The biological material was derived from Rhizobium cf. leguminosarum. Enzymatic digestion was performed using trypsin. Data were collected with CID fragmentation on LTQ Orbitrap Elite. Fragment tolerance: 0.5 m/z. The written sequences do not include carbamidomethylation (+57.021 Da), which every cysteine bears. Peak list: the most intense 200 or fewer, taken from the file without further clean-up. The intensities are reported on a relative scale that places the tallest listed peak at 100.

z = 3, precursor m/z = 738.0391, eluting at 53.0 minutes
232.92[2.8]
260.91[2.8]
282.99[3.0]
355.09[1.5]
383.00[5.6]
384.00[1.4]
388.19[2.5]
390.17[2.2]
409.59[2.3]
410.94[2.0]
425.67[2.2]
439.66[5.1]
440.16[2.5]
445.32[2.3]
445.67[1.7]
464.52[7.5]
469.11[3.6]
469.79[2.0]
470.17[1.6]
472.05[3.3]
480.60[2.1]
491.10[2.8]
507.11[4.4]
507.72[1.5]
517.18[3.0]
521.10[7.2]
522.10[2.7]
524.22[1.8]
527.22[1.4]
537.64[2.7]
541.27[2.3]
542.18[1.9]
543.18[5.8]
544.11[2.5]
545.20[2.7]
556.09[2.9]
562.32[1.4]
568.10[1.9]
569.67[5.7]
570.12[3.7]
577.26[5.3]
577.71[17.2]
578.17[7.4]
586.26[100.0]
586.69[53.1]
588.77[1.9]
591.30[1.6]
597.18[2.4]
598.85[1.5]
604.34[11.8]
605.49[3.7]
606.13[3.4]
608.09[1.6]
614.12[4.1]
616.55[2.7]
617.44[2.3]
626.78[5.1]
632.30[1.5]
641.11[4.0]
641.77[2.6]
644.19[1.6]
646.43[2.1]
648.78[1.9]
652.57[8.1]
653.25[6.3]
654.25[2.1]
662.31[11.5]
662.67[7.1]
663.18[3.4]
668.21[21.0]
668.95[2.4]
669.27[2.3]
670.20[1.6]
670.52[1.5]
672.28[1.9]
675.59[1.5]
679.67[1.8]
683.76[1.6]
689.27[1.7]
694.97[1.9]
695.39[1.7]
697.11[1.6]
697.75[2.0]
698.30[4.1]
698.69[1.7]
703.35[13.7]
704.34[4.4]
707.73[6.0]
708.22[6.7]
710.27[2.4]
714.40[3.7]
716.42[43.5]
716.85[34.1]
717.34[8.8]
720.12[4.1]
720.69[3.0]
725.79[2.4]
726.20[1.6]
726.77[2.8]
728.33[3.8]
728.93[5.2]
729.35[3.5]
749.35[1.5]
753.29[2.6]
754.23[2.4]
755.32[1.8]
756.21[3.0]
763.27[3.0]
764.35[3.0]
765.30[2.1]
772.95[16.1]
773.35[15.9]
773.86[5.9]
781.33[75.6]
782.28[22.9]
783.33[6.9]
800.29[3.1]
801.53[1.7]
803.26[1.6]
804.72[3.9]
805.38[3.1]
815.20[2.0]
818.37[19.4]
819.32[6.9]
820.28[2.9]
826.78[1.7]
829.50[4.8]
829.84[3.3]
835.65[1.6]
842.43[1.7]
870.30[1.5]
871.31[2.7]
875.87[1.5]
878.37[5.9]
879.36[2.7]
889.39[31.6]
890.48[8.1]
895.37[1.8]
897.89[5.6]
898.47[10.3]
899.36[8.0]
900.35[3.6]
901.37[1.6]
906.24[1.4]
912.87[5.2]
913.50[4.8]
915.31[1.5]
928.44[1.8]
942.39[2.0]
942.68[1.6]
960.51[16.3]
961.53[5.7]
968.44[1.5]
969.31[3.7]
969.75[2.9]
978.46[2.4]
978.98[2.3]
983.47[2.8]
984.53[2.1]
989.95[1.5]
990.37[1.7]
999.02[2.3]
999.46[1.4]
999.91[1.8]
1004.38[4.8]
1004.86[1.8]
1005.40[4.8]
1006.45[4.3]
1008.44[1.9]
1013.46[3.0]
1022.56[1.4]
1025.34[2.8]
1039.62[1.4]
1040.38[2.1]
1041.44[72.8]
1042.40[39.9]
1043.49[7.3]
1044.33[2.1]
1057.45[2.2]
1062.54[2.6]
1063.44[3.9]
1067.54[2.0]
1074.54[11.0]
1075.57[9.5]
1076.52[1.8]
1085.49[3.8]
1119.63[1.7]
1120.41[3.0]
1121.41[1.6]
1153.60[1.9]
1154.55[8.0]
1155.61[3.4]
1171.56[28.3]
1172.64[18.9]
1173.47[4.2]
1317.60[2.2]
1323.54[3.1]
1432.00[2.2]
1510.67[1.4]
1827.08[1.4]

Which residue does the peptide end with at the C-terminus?
Lysine (K)

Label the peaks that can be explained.
388.19 y3 +LKK, 604.34 y5 +SE, 703.35 y6 +V, 818.37 y7 +D, 889.39 y8 +A, 960.51 y9 +A, 1074.54 y10 +N, 1171.56 y11 +P, 586.26 y11(2+), 716.42 y13(2+) +PY, 772.95 y14(2+) +I, 829.50 y15(2+) +L, 898.47 y16(2+) +H, 652.57 y17(3+) +C, 668.21 b6, 781.33 b7 +I, 878.37 b8 +P, 1041.44 b9 +Y, 626.78 b11(2+) +PN, 1323.54 b12 +A, 662.31 b12(2+), 697.75 b13(2+) +A, 912.87 b17(2+), 1154.55 y11-17, 763.27 b7-18, 577.71 y11-17(2+) or y11-18(2+), 605.49 y5+i, 704.34 y6+i, 782.28 b7+i, 819.32 y7+i, 879.36 b8+i, 890.48 y8+i, 961.53 y9+i, 1042.40 b9+i, 1075.57 y10+i, 1155.61 y11-17+i, 1172.64 y11+i

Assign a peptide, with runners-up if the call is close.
{"AGECHLIPYPNAADVSELKK": "very strong"}

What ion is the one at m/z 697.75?
That peak, m/z 697.75, is b13(2+): the first 13 residues (AGECHLIPYPNAA), charge 2+.

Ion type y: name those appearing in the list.
y3, y5, y6, y7, y8, y9, y10, y11, y13, y14, y15, y16 and y17.